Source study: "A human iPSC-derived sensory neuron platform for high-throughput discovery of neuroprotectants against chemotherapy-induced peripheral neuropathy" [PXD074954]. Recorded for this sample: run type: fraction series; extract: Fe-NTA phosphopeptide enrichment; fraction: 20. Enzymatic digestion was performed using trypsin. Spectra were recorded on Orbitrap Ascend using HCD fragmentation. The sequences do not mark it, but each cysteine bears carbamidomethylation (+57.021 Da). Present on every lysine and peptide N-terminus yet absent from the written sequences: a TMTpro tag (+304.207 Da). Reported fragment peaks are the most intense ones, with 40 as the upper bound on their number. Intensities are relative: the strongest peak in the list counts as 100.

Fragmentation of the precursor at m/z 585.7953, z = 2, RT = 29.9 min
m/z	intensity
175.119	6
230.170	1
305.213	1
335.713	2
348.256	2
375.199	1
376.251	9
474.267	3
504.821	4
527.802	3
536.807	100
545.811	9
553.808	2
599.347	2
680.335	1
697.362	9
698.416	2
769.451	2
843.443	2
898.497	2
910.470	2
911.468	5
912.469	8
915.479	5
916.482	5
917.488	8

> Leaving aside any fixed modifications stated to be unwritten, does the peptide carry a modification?
The answer is yes: phosphorylation on S4.

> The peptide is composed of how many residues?
Residues: 8.

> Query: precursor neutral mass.
1169.576 Da. Working: subtract the proton mass 1.00728 from the m/z, then multiply by 2.

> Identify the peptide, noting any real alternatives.
APGS(ph)VAER
Estimated confidence: near certain

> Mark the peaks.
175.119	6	y1
230.170	1	?
305.213	1	cleaved tag
335.713	2	?
348.256	2	a1
375.199	1	y3
376.251	9	b1
474.267	3	y4
504.821	4	?
527.802	3	?
536.807	100	prec-H3PO4 2+
545.811	9	?
553.808	2	?
599.347	2	b4-H3PO4
680.335	1	?
697.362	9	y7-H3PO4
698.416	2	b5-H3PO4
769.451	2	b6-H3PO4
843.443	2	?
898.497	2	b7-H3PO4
910.470	2	?
911.468	5	?
912.469	8	?
915.479	5	?
916.482	5	?
917.488	8	?

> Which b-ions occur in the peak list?
b1.

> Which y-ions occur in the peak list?
y1, y3 and y4.